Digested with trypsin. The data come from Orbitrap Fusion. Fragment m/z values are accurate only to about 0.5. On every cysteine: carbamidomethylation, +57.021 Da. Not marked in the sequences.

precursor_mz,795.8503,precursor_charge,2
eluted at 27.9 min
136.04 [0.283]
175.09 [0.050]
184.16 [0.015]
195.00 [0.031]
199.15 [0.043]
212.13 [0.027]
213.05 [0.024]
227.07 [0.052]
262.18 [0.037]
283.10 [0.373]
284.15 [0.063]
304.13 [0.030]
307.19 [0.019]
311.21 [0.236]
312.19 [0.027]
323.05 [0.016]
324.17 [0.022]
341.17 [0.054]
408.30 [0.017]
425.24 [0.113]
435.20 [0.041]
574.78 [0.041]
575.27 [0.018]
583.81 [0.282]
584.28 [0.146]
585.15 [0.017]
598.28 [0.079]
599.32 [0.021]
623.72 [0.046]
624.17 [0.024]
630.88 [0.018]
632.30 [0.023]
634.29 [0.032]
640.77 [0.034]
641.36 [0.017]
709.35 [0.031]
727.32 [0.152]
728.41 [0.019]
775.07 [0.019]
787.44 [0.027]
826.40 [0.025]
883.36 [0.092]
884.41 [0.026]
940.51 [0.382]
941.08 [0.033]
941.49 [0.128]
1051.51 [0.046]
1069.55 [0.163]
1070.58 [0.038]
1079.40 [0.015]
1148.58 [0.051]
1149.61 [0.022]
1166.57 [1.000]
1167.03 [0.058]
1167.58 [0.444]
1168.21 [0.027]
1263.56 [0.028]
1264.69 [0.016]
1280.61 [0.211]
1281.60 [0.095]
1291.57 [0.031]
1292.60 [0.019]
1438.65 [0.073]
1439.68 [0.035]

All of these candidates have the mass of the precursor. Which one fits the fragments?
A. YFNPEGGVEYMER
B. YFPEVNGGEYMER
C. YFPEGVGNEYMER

A. How many b and y ions match? 15 for A, 9 for B and 9 for C.

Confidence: 99%
Peak annotations: [(175.09, "y1"), (283.10, "a2"), (304.13, "y2"), (311.21, "b2"), (408.30, "b3-NH3"), (425.24, "b3"), (435.20, "y3"), (574.78, "y10-H2O 2+"), (583.81, "y10 2+"), (598.28, "y4"), (599.32, "y4 13C"), (634.29, "b5-NH3"), (640.77, "y11 2+"), (709.35, "y5-H2O"), (727.32, "y5"), (728.41, "y5 13C"), (826.40, "y6"), (883.36, "y7"), (884.41, "y7 13C"), (940.51, "y8"), (1051.51, "y9-H2O"), (1069.55, "y9"), (1070.58, "y9 13C"), (1148.58, "y10-H2O"), (1166.57, "y10"), (1263.56, "y11-NH3"), (1264.69, "y11-NH3 13C"), (1280.61, "y11"), (1281.60, "y11 13C")]